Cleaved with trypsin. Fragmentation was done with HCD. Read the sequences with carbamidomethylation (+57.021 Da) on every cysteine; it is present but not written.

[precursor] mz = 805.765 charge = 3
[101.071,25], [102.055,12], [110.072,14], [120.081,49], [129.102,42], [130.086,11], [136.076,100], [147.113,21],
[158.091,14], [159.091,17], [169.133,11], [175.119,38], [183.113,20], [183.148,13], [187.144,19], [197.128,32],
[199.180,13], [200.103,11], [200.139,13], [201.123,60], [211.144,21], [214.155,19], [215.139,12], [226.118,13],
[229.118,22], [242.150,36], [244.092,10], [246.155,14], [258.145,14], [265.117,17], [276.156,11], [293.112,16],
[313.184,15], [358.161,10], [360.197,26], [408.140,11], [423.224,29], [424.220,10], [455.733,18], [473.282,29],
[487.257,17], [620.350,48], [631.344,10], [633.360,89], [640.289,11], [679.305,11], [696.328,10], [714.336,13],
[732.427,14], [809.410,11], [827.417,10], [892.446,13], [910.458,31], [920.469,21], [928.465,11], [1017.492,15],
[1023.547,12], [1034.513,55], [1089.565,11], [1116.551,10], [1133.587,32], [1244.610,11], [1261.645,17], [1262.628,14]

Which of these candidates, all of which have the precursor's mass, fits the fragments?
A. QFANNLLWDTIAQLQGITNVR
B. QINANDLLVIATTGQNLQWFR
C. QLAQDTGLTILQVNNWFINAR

It is C, QLAQDTGLTILQVNNWFINAR.

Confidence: high
Fragment matches:
- 175.119: y1 +R
- 246.155: y2 +A
- 360.197: y3 +N
- 473.282: y4 +I
- 620.350: y5 +F
- 920.469: y7 +NW
- 1034.513: y8 +N
- 1133.587: y9 +V
- 1261.645: y10 +Q
- 242.150: b2 +QL
- 313.184: b3 +A
- 714.336: b7
- 827.417: b8 +L
- 928.465: b9 +T
- 158.091: y1-NH3
- 1017.492: y8-NH3
- 1116.551: y9-NH3
- 1244.610: y10-NH3
- 424.220: b4-NH3
- 640.289: b6-NH3
- 696.328: b7-H2O
- 809.410: b8-H2O
- 910.458: b9-H2O
- 1023.547: b10-H2O
- 101.071: a1
- 214.155: a2
- 187.144: LT-CO internal
- 197.128: LT-H2O internal
- 200.103: AQ internal
- 215.139: LT internal
- 244.092: QD internal
- 120.081: immonium F
- 159.091: immonium W